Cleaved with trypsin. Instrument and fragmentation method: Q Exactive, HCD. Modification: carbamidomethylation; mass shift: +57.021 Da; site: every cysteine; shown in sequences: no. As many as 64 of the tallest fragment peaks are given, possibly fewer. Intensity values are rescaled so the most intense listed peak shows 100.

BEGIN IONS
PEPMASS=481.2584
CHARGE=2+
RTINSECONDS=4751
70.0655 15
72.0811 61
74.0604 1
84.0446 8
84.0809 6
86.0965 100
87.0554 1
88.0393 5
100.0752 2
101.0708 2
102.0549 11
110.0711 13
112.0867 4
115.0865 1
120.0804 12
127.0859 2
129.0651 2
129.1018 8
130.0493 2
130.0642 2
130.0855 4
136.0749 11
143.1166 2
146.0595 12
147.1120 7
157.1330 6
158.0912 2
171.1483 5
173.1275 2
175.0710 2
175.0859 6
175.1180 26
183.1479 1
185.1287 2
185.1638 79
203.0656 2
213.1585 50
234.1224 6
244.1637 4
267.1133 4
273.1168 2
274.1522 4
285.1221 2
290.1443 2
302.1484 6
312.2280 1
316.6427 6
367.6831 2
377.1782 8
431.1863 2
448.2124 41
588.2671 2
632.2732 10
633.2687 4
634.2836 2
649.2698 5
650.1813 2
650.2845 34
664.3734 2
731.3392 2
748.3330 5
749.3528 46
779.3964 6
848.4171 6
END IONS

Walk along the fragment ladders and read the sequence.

From precursor m/z 481.2584 and charge 2+, the neutral mass comes to 960.502 Da.

y series, read from the C-terminus, starting from water plus a proton (19.018):
y1 175.1180: +156.1002 = R
y2 290.1443: +115.0263 = D
y3 377.1782: +87.0339 = S
y4 448.2124: +71.0342 = A
y ion 650.2845: +202.0721 = a mass that would fit A + M, or D + S
y ion 749.3528: +99.0683 = V
y ion 848.4171: +99.0643 = V
From the final y ion to the full peptide (MH+): 113.09 = L/I

b series (read from the N-terminus; start 1.007, a proton):
b2 213.1585: +212.1512 = a mass that would fit L/I + V
b3 312.2280: +99.0695 = V

These steps get as far as LVV<202.0721>ASDR, leaving the gaps open. Each L may be isoleucine.

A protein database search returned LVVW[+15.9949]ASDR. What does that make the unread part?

202.0721 = W[+15.9949] (calculated 202.074)
Peptide mass: 960.503 Da (calculated).

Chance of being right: 90%
Fragment annotation: imm V 72.0811, imm L/I 86.0965, imm D 88.0393, imm R-NH3 112.0867, y1-NH3 158.0912, internal-SD-CO 175.0710, y1 175.1180, a2 185.1638, internal-SD 203.0656, b2 213.1585, y2-NH3 273.1168, internal-VW[+15.9949]-CO 274.1522, y2 290.1443, internal-VW[+15.9949] 302.1484, b3 312.2280, y5-H2O^2 316.6427, y3 377.1782, y4-NH3 431.1863, y4 448.2124, y5-H2O 632.2732, y5 650.2845, y6-H2O 731.3392, y6 749.3528, y7 848.4171